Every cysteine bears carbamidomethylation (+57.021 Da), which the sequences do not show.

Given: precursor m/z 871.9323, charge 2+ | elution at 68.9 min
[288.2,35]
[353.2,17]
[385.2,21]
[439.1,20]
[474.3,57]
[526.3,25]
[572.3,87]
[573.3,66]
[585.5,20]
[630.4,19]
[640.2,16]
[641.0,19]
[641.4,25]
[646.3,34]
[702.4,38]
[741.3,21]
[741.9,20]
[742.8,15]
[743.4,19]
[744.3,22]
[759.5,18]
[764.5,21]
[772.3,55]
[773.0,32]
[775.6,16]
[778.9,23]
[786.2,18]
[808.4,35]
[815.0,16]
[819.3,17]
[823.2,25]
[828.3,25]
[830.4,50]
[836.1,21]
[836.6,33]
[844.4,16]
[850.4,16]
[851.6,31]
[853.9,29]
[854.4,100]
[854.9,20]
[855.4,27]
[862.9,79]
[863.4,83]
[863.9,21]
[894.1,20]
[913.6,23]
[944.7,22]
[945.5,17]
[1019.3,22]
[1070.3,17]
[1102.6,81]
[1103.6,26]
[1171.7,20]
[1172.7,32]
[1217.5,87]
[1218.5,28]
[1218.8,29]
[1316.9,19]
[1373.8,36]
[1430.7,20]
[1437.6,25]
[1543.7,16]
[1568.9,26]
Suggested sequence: AQLGGVDGSQQEVDALR (confidence 0.99)
Molecular formula: C71H119N23O28
Theoretical neutral mass: 1741.8595 Da
Cleavages seen: 11 of 16
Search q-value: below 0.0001
Protein match: Uncharacterized protein (AB1Y20_020496, A0AB34JXB7)
Protein positions: 183-199
Measured neutral mass: 1741.850 Da
Residues the ladder does not order: G5-V6, G8-Q10, E12-V13, D14-A15
Peaks accounted for:
288.2	y2
353.2	b4-NH3
474.3	y4
526.3	b6
641.4	b7
702.4	y6
772.3	y15^2
830.4	y7
836.6	y16^2
863.4	prec-H2O^2
913.6	b10
1102.6	y10
1103.6	y10 iso1
1217.5	y11
1218.5	y11 iso1
1373.8	y13
1430.7	y14
1437.6	b15-H2O
1543.7	y15
1568.9	b16

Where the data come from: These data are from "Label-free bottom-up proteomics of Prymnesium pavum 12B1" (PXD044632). The sample was sourced from Prymnesium parvum. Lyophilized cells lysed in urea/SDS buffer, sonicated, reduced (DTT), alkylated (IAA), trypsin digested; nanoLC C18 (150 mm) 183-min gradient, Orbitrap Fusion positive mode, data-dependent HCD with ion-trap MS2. Recorded for this sample: strain: 12B1; material: lyophilized cell pellet; extract: tryptic peptides (urea/SDS lysate). The sample was digested using trypsin. Acquisition: CID on Orbitrap Fusion. The fragment scans are low resolution (about ±0.5 m/z).